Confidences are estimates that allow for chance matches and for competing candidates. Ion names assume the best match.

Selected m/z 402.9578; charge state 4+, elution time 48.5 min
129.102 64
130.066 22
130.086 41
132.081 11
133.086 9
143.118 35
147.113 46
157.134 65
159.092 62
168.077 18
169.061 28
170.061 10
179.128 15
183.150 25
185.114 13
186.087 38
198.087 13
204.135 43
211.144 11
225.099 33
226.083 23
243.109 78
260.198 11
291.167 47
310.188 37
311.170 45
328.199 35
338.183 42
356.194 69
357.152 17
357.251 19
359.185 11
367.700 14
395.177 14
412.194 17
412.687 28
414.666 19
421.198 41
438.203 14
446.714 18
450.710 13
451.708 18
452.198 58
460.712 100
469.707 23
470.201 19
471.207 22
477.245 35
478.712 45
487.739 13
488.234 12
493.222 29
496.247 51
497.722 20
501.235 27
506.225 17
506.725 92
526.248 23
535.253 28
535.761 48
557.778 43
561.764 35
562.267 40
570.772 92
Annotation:
  129.102 y1-H2O
  130.086 y1-NH3
  147.113 y1
  159.092 W immonium
  168.077 b2-H2O
  169.061 b2-NH3
  186.087 b2
  204.135 y2
  225.099 b3-H2O
  226.083 b3-NH3
  243.109 b3
  291.167 y3
  328.199 a4
  338.183 b4-H2O
  356.194 b4
  469.707 y8-H2O 2+
  470.201 y8-NH3 2+
  477.245 y4
  478.712 y8 2+
  526.248 y9-H2O 2+
  535.253 y9 2+
  561.764 y10-H2O 2+
  562.267 y10-H2O 2+ M+1
  570.772 y10 2+
Assignment: QGGIIAIDNVLWSGK plus a calcium ion in place of two protons (+37.947 Da), site not determined
How sure: 90%

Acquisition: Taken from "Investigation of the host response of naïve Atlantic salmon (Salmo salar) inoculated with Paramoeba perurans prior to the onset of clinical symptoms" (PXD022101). Taxonomy: Salmo salar. Recorded for this sample: material: blood serum. The enzyme used for digestion was trypsin. Acquisition: HCD on Q Exactive.